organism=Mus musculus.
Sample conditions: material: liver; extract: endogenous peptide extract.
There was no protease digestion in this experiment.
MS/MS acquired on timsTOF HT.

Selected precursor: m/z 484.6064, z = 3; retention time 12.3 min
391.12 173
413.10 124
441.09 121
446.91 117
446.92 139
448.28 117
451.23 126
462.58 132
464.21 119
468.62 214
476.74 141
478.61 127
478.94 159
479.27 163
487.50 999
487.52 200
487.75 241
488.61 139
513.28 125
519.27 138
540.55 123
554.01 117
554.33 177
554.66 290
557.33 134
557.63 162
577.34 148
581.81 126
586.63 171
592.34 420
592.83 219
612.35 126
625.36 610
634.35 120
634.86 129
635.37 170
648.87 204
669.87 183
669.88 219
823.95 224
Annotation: 625.36 y6, 577.34 y11++, 669.88 y13++ +AN, 446.92 y13+++, 612.35 b6, 648.87 b13++, 478.94 prec-NH3+++, 479.27 prec-NH3+++ isotope
Possible peptides:
* (ac)-AANKGKSQGSLVLH | 90%
PTMs: acetylation on the N-terminus; Molecular formula: C62H106N20O20; Theoretical neutral mass: 1450.7892 Da; Mass error: +5.6 ppm; Matched intensity: 22%; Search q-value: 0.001; From protein: Ras-related protein Ral-B (Ralb, Q9JIW9); Organism: Mus musculus; Precursor neutral mass: 1450.797 Da; Residues the ladder does not order: A2-N3, K4-K6, S7-Q8, G9-L13